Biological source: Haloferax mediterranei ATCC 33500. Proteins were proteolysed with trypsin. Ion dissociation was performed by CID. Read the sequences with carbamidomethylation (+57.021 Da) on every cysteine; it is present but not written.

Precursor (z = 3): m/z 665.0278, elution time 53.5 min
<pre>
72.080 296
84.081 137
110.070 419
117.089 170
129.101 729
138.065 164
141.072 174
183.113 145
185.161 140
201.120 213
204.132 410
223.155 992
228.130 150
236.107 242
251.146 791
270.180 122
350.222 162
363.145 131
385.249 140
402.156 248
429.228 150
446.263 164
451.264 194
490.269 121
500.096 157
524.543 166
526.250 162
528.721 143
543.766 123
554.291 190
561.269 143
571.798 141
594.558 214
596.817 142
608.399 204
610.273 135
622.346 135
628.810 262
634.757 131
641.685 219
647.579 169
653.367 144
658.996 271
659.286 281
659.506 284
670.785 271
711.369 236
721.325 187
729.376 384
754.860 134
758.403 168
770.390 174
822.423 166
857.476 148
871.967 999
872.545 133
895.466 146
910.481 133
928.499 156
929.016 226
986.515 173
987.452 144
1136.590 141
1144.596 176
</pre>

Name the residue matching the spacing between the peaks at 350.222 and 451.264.
The peaks are 101.042 apart, matching threonine (T) with residue mass 101.048.

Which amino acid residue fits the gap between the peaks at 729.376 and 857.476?
Gap: 128.100 | Match: lysine (K) | Residue mass: 128.095

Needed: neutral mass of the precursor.
From (m/z − 1.00728) × 3 we get 1992.062 Da.

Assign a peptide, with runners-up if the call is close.
HIVTLADTGVEKPADLEGK (confidence 0.99)

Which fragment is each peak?
204.13: y2+ | 446.26: y4+ | 729.38: y7+ | 857.48: y8+ | 986.52: y9+ | 571.80: y11++ | 822.42: y16++ | 871.97: y17++ | 928.50: y18++ | 251.15: b2+ | 350.22: b3+ | 451.26: b4+ | 1136.59: b11+ | 895.47: b17++ | 129.10: y1-H2O+ | 429.23: y4-NH3+ | 711.37: y7-H2O+ | 223.16: a2+ | 526.25: internal-PADLE | 72.08: imm(V) | 84.08: imm(K-NH3) | 110.07: imm(H)

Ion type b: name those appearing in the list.
b2, b3, b4, b11 and b17.

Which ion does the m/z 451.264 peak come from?
Assignment for m/z 451.264: b4+, i.e. the first 4 residues (HIVT), charge 1+.

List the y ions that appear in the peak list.
y2, y4, y7, y8, y9, y11, y16, y17 and y18.